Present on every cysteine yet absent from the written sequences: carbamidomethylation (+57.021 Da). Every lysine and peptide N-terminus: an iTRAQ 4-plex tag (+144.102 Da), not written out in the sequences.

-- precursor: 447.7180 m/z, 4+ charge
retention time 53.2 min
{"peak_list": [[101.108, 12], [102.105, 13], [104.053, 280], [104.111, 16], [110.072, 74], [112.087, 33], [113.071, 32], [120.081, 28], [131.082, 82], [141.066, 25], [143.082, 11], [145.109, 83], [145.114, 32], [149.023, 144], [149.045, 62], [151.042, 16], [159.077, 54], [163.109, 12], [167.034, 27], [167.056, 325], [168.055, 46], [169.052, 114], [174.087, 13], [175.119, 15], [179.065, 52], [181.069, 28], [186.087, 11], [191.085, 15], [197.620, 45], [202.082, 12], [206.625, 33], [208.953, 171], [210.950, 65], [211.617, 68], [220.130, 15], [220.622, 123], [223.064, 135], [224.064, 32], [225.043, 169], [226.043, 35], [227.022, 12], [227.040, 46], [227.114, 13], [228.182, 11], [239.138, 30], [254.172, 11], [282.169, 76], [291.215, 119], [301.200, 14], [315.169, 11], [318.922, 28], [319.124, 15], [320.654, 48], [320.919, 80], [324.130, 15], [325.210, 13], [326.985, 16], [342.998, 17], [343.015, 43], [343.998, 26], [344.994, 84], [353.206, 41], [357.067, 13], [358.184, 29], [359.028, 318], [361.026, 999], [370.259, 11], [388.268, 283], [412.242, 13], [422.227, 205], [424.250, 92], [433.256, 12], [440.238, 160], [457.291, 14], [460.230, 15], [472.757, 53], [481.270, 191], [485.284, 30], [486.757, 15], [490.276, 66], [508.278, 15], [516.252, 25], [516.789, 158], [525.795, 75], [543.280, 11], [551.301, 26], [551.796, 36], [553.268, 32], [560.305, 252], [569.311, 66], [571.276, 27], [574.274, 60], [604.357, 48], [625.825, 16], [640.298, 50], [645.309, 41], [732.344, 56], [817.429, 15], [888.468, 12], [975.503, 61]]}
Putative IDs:
1. HASMS(ph)ANSRFSPK, 0.80
2. HASMSANSRFS(ph)PK, 0.15
Positional isomers that this scan does not fully resolve.
Protein's organism: Mus musculus
Marked peaks for the first candidate: y1 = 291.215, y2 = 388.268, y6++ = 433.256, y7++ = 490.276, y8++ = 525.795, b1 = 282.169, b2 = 353.206, b3 = 440.238, b3++ = 220.622, b4 = 571.276, y2-H2O = 370.259, y3-H2O = 457.291, y4-H2O = 604.357, y6-H2O++ = 424.250, y7-H2O++ = 481.270, y8-H2O++ = 516.789, y9-H3PO4++ = 560.305, y10-H3PO4++ = 625.825, b3-H2O = 422.227, b3-H2O++ = 211.617, b4-H2O = 553.268, b5-H3PO4 = 640.298, b5-H3PO4++ = 320.654, a1 = 254.172, a2 = 325.210, a3 = 412.242, a4 = 543.280, int. NSR = 358.184, M immonium = 104.053, H immonium = 110.072, R-NH3 immonium = 112.087, F immonium = 120.081, cleaved tag = 145.109

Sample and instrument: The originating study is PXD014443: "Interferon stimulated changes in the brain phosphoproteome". Sample source (organism): Mus musculus. The study asks how type I interferon (IFN-α) changes protein phosphorylation in the brain. Primary mouse microglia and astrocytes were treated with IFN-α for 0, 5, 15 and 30 min, and cerebella of transgenic GIFN39 mice with brain-targeted IFN-α production were compared with wild-type mice. Conditions were multiplexed with isobaric labels, and peptides were split into phospho-enriched and non-phosphorylated populations with HILIC fractionation. Conditions of this sample: material: primary astrocytes; extract: singly phosphorylated peptides; fraction: 2. Digested with trypsin. Acquisition instrument: Q Exactive.